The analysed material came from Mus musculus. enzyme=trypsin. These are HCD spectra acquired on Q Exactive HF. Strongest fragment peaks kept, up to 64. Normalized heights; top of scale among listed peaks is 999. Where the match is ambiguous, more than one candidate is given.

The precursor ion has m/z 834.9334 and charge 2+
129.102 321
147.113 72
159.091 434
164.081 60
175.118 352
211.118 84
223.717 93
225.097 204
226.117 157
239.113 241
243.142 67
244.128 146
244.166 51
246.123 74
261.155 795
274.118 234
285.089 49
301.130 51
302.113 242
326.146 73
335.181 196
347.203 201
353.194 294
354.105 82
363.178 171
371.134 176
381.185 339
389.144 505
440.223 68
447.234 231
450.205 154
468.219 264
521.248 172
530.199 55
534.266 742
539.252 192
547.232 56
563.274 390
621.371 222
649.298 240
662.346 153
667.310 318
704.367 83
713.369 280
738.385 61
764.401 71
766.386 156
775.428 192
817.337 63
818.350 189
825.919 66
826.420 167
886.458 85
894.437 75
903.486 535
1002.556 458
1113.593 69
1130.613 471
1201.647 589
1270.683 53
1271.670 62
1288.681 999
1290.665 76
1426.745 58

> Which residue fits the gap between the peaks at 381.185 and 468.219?
The spacing of 87.034 matches serine (S), whose residue mass is 87.032.

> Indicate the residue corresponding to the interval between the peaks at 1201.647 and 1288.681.
With a residue mass of 87.032, serine (S) matches the gap of 87.034.

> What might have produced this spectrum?
AATHSAQVQLVSEATR (0.99)

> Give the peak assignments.
- 175.118: y1+
- 211.118: internal TH-CO
- 225.097: internal HS
- 226.117: b3-H2O+
- 239.113: internal TH
- 244.128: b3+
- 326.146: internal THS
- 347.203: y3+
- 353.194: a4+
- 363.178: b4-H2O+
- 381.185: b4+
- 440.223: a5+
- 450.205: b5-H2O+
- 468.219: b5+
- 521.248: b6-H2O+
- 539.252: b6+
- 563.274: y5+
- 649.298: b7-H2O+
- 662.346: y6+
- 667.310: b7+
- 704.367: y13-H2O++
- 713.369: y13++
- 738.385: a8+
- 766.386: b8+
- 775.428: y7+
- 825.919: precursor-H2O++
- 826.420: precursor-NH3++
- 886.458: y8-NH3+
- 894.437: b9+
- 903.486: y8+
- 1002.556: y9+
- 1113.593: y10-NH3+
- 1130.613: y10+
- 1201.647: y11+
- 1270.683: y12-H2O+
- 1271.670: y12-NH3+
- 1288.681: y12+

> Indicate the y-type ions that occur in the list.
y1, y3, y5, y6, y7, y8, y9, y10, y11, y12 and y13.

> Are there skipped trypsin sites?
The peptide contains none.